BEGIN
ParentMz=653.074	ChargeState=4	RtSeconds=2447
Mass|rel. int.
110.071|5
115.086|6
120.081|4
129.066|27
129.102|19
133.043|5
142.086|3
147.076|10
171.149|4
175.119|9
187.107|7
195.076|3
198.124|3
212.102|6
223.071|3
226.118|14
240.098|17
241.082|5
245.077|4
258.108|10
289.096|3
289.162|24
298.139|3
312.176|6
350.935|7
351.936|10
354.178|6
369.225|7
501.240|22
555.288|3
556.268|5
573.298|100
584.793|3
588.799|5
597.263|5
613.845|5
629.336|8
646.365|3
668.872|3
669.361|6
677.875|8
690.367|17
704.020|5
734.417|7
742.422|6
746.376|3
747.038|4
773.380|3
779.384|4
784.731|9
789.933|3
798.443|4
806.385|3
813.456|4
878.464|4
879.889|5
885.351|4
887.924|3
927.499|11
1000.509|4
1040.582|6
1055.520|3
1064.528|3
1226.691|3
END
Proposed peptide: EQPQQNEC(cam)QIQK(cm)LNALKPDNR
Chance of being right: 0.75
Other candidates: -
Precursor neutral mass: 2608.267 Da
Peak annotations: [(175.119, "y1"), (289.162, "y2"), (501.240, "y4"), (629.336, "y5"), (742.422, "y6"), (813.456, "y7"), (927.499, "y8"), (1040.582, "y9"), (1226.691, "y10"), (613.845, "y10++"), (677.875, "y11++"), (734.417, "y12++"), (798.443, "y13++"), (878.464, "y14++"), (784.731, "y19+++"), (588.799, "y19++++"), (258.108, "b2"), (668.872, "y11-H2O++"), (669.361, "y11-NH3++"), (789.933, "y13-NH3++"), (1055.520, "y17-NH3++"), (240.098, "b2-H2O"), (241.082, "b2-NH3"), (354.178, "internal-QPQ"), (597.263, "internal-PQQNE"), (133.043, "immonium C(cam)")]

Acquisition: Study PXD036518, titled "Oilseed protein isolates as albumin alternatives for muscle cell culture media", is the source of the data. Sample details: organism: Glycine max; material: soybean protein isolate; extract: alkaline extraction, acid precipitation, soluble at pH 7.2, ultrafiltration 3 kDa. Protein cleavage by trypsin. The fragmentation method was HCD, and the measurements were made on Orbitrap Exploris 480.